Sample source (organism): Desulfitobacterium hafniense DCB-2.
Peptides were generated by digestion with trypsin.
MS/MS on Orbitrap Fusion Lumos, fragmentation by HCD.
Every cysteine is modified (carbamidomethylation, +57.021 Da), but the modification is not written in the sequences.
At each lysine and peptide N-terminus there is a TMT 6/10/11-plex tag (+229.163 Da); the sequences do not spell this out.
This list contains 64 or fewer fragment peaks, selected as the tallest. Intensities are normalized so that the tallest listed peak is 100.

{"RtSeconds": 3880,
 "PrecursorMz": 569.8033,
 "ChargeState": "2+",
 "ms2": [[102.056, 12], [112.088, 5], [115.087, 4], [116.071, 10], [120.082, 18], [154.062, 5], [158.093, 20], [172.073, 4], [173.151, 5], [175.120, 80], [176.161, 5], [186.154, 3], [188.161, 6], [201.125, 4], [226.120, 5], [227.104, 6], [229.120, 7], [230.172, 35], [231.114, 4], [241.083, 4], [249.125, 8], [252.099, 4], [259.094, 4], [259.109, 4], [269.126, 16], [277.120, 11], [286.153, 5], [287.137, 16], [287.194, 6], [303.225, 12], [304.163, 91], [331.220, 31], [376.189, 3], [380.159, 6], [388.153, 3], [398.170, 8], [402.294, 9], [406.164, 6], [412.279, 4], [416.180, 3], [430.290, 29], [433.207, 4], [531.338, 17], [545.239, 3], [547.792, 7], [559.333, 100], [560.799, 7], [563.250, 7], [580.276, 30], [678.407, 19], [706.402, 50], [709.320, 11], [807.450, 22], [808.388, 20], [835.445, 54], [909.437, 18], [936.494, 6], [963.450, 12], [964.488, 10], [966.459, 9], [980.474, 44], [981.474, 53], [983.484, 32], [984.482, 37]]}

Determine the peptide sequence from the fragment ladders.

Neutral mass 1137.592 Da (precursor m/z 569.8033, 2+).

y ladder (C-terminus first), start = water + proton (19.018):
y1 175.120: +156.102 = R
y2 304.163: +129.043 = E
y3 433.207: +129.044 = E
y4 580.276: +147.069 = F
y6 808.388: +228.112 = perhaps D + L/I, or E + V, or M + P (order unknown)
Subtracting the last y ion from MH+: 330.21 = T with the terminal +229.16

b ions read from the N-terminal end; the starting point is a proton (1.007):
b1 331.220: +330.213 = T with the terminal +229.16
b3 559.333: +228.113 = perhaps D + L/I, or E + V, or M + P (order unknown)
b4 706.402: +147.069 = F
b5 835.445: +129.043 = E
b6 964.488: +129.043 = E
From the last b ion to the whole peptide (MH+ - H2O): 156.10 = R

The steps fix T[gap 228.113]FEER, where a mass stands for residues that they leave open.

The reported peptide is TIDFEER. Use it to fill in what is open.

ID accounts for the 228.113 gap (calc. 228.111).
The whole peptide comes to 1137.587 Da, against 1137.592 measured.

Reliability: 99%
What each peak is: y1 = 175.120 | y2 = 304.163 | y3 = 433.207 | y4 = 580.276 | y6 = 808.388 | b1 = 331.220 | b3 = 559.333 | b4 = 706.402 | b5 = 835.445 | b6 = 964.488 | y1-NH3 = 158.093 | y2-H2O = 286.153 | y2-NH3 = 287.137 | y3-NH3 = 416.180 | y4-NH3 = 563.250 | a1 = 303.225 | a3 = 531.338 | a4 = 678.407 | a5 = 807.450 | a6 = 936.494 | precursor-H2O++ = 560.799 | int ID-CO = 201.125 | int ID = 229.120 | int EE-H2O = 241.083 | int FE-CO = 249.125 | int EE = 259.094 | int FE-H2O = 259.109 | int FE = 277.120 | int IDF = 376.189 | int FEE-H2O = 388.153 | int FEE = 406.164 | E immonium = 102.056 | R-NH3 immonium = 112.088 | F immonium = 120.082 | cleaved tag = 230.172